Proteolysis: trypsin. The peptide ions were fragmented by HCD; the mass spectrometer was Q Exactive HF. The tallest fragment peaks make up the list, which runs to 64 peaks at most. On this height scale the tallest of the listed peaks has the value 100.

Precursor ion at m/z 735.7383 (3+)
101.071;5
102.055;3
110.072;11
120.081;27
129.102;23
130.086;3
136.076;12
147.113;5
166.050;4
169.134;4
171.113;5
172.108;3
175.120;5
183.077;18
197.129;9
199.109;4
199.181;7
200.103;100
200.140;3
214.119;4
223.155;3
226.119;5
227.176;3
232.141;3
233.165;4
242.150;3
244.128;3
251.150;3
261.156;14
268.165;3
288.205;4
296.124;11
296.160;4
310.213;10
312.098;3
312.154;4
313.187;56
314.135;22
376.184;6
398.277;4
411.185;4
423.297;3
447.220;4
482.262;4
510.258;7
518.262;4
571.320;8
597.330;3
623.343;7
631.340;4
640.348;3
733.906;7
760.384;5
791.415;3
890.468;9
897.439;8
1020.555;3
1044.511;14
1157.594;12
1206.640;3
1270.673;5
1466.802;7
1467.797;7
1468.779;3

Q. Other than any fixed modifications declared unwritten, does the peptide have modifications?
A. The answer is no.

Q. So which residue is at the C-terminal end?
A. Lysine, K.

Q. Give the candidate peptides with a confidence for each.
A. AQLIPTDPVLIFHELAADNK (0.99)

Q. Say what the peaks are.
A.
- y1, 147.113
- y2, 261.156
- y3, 376.184
- y4, 447.220
- y5, 518.262
- y6, 631.340
- y7, 760.384
- y8, 897.439
- y9, 1044.511
- y10, 1157.594
- y11, 1270.673
- y13, 1466.802
- y13++, 733.906
- y14++, 791.415
- y16++, 890.468
- b2, 200.103
- b3, 313.187
- y1-H2O, 129.102
- y1-NH3, 130.086
- y2-NH3, 244.128
- b2-NH3, 183.077
- b3-NH3, 296.160
- a2, 172.108
- int. PV-CO, 169.134
- int. PT-CO, 171.113
- int. PV, 197.129
- int. PT, 199.109
- int. LI-CO, 199.181
- int. LI, 227.176
- int. QL, 242.150
- int. PTD-H2O, 296.124
- int. PVL, 310.213
- int. DPV, 312.154
- int. PTD, 314.135
- int. PTDP, 411.185
- int. PVLI, 423.297
- int. PTDPV, 510.258
- int. PTDPVL, 623.343
- imm Q, 101.071
- imm E, 102.055
- imm H, 110.072
- imm F, 120.081
- y13 M+1, 1467.797

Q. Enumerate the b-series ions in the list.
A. b2 and b3.

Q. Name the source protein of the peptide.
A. Isoleucine--tRNA ligase, cytoplasmic (IleRS, Q8MSW0), residues 1013 to 1032.